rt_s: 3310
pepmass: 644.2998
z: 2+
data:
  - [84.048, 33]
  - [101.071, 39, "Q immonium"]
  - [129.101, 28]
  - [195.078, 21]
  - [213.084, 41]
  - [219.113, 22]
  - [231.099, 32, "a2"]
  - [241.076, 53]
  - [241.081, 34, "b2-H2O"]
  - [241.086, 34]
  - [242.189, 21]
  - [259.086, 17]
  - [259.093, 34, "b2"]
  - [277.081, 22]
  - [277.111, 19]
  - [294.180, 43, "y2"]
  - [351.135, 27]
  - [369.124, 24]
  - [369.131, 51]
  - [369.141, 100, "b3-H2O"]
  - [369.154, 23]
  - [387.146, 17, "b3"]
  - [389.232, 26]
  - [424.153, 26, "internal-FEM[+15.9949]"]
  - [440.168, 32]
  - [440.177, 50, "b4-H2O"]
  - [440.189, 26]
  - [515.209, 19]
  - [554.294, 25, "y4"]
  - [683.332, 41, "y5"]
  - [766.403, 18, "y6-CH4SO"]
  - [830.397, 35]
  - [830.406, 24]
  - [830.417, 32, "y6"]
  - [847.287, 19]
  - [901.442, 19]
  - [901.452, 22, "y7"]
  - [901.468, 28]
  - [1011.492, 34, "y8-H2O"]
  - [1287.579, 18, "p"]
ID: EEQAFEM[+15.9949]LKF (prob. 99%)
Modifications: oxidation on M7
Formula: C58H86N12O19S
Precursor mass error: -0.2 ppm
Matched intensity: 46%
Bond coverage: 6 of 9
Source protein: TBC1 domain family member 4 (TBC1D4, O60343)
Species: Homo sapiens
Measured neutral mass: 1286.585 Da
Residues the ladder does not order: M7-L8, K9-F10

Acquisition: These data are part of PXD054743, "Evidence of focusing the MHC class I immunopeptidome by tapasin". Taxon: Homo sapiens. The sample: strain: LCL 721.220; material: B-lymphoblast cell line; genotype: HLA-B*44:05 W147A mutant with tapasin; extract: MHC class I immunoaffinity purified peptides, acid eluted; fraction: 3. Digestion: none; peptides measured without protease treatment. The instrument in this experiment was TripleTOF 5600.